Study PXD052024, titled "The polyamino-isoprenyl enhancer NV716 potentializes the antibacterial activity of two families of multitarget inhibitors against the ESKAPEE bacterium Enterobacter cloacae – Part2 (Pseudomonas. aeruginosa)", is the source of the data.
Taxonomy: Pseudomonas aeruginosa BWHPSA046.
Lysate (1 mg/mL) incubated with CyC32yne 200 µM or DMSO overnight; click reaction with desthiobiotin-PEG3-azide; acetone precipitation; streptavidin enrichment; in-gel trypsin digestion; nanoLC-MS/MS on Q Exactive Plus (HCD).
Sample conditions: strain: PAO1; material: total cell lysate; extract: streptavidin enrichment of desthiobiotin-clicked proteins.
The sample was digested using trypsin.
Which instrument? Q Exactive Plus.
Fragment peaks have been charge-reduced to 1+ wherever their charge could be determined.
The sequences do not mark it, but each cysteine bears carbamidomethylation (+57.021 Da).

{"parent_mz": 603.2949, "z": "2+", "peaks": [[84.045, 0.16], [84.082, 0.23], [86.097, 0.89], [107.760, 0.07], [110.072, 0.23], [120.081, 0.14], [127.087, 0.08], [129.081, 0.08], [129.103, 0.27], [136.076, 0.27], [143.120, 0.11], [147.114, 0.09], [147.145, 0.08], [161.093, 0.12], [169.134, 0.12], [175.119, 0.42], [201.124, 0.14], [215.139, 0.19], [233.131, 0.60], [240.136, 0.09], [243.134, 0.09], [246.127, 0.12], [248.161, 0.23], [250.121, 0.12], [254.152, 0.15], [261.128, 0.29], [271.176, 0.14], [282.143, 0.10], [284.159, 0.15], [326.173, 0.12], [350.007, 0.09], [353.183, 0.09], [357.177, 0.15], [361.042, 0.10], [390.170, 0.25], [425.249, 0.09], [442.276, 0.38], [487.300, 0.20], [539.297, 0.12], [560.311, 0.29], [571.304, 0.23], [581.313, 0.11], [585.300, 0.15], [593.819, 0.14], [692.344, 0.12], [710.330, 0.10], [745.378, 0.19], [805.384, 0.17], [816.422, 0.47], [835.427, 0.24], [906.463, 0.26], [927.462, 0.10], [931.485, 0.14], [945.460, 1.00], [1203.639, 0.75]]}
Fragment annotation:
- 84.045: immonium E-H2O
- 86.097: immonium L/I
- 175.119: y1
- 233.131: a2
- 261.128: b2
- 326.173: b3-CH4SO
- 390.170: b3
- 487.300: y4
- 745.378: y6
- 816.422: y7
- 927.462: y8-H2O
- 945.460: y8
Rank 1: M[+15.9949]LEAEELAQR
P(correct): 0.99
Formula: C49H84N14O19S | Calculated monoisotopic mass: 1204.5758 Da